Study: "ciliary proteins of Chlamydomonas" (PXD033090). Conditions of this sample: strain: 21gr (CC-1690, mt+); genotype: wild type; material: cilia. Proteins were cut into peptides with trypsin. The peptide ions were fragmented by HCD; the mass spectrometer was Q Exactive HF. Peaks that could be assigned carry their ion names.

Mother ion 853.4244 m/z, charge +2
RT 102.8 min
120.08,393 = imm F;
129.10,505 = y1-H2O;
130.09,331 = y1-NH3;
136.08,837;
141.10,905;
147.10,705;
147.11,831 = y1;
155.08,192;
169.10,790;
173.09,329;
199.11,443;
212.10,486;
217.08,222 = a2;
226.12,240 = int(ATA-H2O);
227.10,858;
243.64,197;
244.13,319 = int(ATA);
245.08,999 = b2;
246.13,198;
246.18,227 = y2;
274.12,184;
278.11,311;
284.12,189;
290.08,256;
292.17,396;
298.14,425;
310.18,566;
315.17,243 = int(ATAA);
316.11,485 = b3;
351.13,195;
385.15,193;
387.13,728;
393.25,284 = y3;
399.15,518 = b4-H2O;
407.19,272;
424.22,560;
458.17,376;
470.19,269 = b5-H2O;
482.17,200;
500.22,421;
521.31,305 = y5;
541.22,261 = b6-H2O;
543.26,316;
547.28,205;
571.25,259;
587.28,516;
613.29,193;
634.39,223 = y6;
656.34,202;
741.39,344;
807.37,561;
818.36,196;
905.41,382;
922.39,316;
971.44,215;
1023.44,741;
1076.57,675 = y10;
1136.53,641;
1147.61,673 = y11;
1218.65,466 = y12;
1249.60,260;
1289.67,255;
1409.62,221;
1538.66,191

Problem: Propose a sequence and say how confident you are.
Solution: DEATAAAGEQQLGAFVK, probability 0.99
Likely interfering peptide: APEC(+57.02)LLTDGYYNYK/2 at m/z 853.89, with 169.10 b2 | 298.14 b3 | 310.18 y2 | 424.22 y3 | 458.17 b4 | 571.25 b5 | 587.28 y4 | 807.37 y6 | 922.39 y7 | 1023.44 y8 | 1136.53 y9